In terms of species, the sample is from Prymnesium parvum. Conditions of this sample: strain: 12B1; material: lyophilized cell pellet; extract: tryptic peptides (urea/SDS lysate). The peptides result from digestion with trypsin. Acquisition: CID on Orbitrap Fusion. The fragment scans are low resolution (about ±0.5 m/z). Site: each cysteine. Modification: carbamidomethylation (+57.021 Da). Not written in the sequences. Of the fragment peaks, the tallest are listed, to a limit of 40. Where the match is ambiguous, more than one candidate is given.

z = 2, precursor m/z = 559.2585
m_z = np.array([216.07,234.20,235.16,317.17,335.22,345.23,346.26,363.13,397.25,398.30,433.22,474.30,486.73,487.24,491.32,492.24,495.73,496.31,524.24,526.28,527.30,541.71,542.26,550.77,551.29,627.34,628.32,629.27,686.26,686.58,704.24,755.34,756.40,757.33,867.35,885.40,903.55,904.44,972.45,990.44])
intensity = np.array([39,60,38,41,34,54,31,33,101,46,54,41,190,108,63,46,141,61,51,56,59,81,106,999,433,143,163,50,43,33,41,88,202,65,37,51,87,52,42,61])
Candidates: {"AGSFQTEYSK": 0.99}
PTMs: none
Molecular formula: C49H72N12O18
Monoisotopic mass: 1116.5088 Da
Bond coverage: 6 of 9
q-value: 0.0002
Explained peaks:
627.34  y5+
495.73  y8++
397.25  y3+
755.34  y6+
491.32  b5+
234.20  y2+
526.28  y4+
345.23  b4-H2O+
885.40  y7-NH3+
972.45  y8-NH3+
474.30  b5-NH3+
704.24  b7-NH3+
867.35  b8-NH3+
335.22  a4+
363.13  b4+